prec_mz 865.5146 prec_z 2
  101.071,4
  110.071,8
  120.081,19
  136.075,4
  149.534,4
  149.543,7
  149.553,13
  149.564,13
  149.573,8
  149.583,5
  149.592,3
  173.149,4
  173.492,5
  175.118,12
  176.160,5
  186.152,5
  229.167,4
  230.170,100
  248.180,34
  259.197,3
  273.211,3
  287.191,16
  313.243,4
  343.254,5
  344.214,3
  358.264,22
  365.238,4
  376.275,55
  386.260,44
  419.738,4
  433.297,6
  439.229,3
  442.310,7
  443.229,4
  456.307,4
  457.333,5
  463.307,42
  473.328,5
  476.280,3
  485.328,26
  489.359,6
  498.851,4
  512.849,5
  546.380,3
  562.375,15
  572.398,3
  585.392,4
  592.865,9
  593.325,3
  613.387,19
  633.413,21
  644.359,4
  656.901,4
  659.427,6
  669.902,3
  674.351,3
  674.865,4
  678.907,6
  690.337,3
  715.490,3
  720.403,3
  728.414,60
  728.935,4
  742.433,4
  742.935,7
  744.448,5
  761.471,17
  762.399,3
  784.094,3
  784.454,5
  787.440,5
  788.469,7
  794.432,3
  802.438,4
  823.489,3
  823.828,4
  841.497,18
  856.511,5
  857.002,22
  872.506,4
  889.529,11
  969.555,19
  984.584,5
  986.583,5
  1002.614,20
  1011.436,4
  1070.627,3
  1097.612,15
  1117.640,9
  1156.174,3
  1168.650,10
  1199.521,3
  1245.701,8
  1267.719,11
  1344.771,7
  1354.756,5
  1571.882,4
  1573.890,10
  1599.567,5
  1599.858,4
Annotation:
- imm Q, 101.07
- intact tag, 230.17
- a1, 259.20
- b1, 287.19
- a2, 358.26
- y1, 376.28
- b2, 386.26
- a3, 457.33
- y2, 463.31
- b3, 485.33
- y3, 562.38
- a4, 585.39
- b4, 613.39
- y4, 633.41
- b5, 728.41
- y5-NH3, 744.45
- y5, 761.47
- b6-H2O, 823.49
- b6, 841.50
- precursor-H2O(2+), 856.51
- precursor-NH3(2+), 857.00
- y6-NH3, 872.51
- y6, 889.53
- b7, 969.56
- y7, 1002.61
- b8, 1097.61
- y8, 1117.64
- b9, 1168.65
- y9, 1245.70
- b10, 1267.72
- y10, 1344.77
- b11, 1354.76
Candidate: [TMT6plex]-GVVQDLQQAVSK[TMT6plex]
Estimated confidence: confident, 99%
Chemical formula: C70[13C]8H134N18[15N]2O23
Theoretical neutral mass: 1729.0140 Da
Mass error: +0.4 ppm
Explained intensity: 62%
Backbone bonds with an ion: 11 of 11
Precursor neutral mass: 1729.015 Da
Residues the ladder does not order: none

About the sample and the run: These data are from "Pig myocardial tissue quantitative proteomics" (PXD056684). Sampled organism(s): Sus scrofa domesticus. Enzyme used for proteolysis: trypsin. Acquisition: HCD on Orbitrap Fusion.